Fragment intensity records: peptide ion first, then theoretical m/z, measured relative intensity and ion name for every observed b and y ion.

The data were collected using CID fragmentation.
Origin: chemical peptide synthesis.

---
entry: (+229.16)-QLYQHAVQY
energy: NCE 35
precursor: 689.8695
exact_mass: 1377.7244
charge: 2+
mass_to_charge: [310.14,358.23,409.21,450.25,471.31,480.25,485.77,535.30,599.33,617.30,634.38,762.43,899.49,970.53,1069.60]
I: [0.04,0.01,0.03,0.21,0.04,0.01,0.48,0.47,1.00,0.06,0.04,0.14,0.10,0.14,0.25]
ann: ["y2","b1","y3","b5^2+","b2","y4","b6^2+","b7^2+","b8^2+","y5","b3","b4","b5","b6","b7"]

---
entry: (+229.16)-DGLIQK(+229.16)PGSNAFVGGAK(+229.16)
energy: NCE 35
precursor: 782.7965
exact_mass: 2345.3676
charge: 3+
mass_to_charge: [345.20,376.28,402.22,404.25,447.31,504.33,515.30,557.36,561.36,605.88,617.34,628.39,634.39,660.42,677.91,734.93,756.45,770.45,795.97,807.49,843.98,860.00,878.53,893.52,916.54,922.03,950.54,973.09,986.06,992.57,1001.60,1079.60,1113.70,1136.63,1233.68]
I: [0.21,0.15,0.10,0.03,0.06,0.15,0.28,0.83,0.77,0.04,0.07,0.22,0.10,0.50,0.14,0.58,0.46,0.44,0.20,0.31,1.00,0.15,0.16,0.67,0.23,0.25,0.13,0.07,0.08,0.17,0.54,0.09,0.18,0.04,0.52]
ann: ["b1","y1","b2","y6^2+","y2","y3","b3","b6^2+","y4","b7^2+","y11^2+","b4","b8^2+","y5","b9^2+","b10^2+","b5","b11^2+","y12^2+","y6","b12^2+","y13^2+","y7","b13^2+","y14^2+","b14^2+","b15^2+","y15^2+","b16^2+","y8","y16^2+","y9","b6","y10","y11"]

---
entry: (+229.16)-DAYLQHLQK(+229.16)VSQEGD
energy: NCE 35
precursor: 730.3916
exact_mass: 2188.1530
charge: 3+
mass_to_charge: [320.11,345.20,416.23,448.17,479.25,535.20,535.80,560.30,579.30,599.82,616.84,634.27,685.37,692.38,749.40,778.45,805.94,820.44,827.99,871.50,887.47,922.99,935.53,957.50,991.53,1000.05,1070.58,1119.58,1198.64,1232.67,1369.73]
I: [0.02,0.34,0.05,0.03,0.72,0.09,0.39,0.03,0.22,0.27,0.09,0.12,0.23,0.64,0.02,0.67,0.03,1.00,0.58,0.19,0.03,0.14,0.09,0.17,0.30,0.03,0.03,0.33,0.03,0.19,0.03]
ann: ["y3","b1","b2","y4","b6^2+","y5","b7^2+","y8^2+","b3","b8^2+","y9^2+","y6","y10^2+","b4","y11^2+","b9^2+","y12^2+","b5","b10^2+","b11^2+","y13^2+","y14^2+","b12^2+","b6","y7","b13^2+","b7","y8","b8","y9","y10"]